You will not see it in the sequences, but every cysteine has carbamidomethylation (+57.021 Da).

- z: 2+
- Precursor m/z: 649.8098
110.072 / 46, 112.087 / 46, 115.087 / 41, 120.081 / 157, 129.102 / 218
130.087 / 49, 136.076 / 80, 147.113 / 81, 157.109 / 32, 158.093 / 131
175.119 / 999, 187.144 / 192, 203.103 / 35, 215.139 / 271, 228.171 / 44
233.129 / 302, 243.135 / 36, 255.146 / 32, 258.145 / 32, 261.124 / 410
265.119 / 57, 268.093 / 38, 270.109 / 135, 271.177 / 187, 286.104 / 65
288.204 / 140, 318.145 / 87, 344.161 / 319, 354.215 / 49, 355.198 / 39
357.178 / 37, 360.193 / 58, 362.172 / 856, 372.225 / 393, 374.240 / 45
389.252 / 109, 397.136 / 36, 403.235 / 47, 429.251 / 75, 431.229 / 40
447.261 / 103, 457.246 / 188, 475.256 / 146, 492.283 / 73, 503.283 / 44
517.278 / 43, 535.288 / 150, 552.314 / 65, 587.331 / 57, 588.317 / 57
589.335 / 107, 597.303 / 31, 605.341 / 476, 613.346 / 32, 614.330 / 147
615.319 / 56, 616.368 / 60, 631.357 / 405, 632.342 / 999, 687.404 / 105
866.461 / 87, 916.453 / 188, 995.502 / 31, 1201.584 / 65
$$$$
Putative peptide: none found

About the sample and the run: Sample: Borreliella burgdorferi. Sample conditions: run type: fraction series; strain: B31-5A4; extract: total proteome, high pH reversed-phase fractionation; fraction: fraction 8.